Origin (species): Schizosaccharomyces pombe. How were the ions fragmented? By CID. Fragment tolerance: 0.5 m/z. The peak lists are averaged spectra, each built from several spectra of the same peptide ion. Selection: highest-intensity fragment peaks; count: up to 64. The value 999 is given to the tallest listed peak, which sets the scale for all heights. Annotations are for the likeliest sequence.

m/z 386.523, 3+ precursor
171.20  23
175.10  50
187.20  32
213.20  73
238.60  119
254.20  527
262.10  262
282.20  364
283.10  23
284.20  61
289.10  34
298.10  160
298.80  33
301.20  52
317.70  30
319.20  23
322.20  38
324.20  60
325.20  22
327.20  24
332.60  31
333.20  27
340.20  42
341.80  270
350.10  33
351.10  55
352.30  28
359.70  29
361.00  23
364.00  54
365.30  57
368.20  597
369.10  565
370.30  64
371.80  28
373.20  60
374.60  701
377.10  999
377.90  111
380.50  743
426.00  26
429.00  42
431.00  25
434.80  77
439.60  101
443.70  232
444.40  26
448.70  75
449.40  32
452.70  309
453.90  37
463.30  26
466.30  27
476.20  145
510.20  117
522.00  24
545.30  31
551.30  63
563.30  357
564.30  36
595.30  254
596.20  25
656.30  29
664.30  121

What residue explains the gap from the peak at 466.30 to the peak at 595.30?
Taking the difference yields 129.00, in agreement with glutamate (E), residue mass 129.04.

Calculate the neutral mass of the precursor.
1156.547 Da, which is the difference m/z − 1.00728 multiplied by 3.

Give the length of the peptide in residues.
10 residues.

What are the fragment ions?
175.10 -> y1, 262.10 -> y2, 377.10 -> y3, 476.20 -> y4, 238.60 -> y4²⁺, 563.30 -> y5, 282.20 -> y5²⁺, 452.70 -> y8²⁺, 254.20 -> b2, 466.30 -> b4, 595.30 -> b5, 298.10 -> b5²⁺, 341.80 -> b6²⁺, 443.70 -> y8-H2O²⁺, 351.10 -> b3-H2O, 664.30 -> b6-H2O, 439.60 -> b8-H2O²⁺, 380.50 -> p-H2O³⁺, 564.30 -> y5 isotope, 596.20 -> b5 isotope

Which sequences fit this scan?
RPDPESVDSR (99%)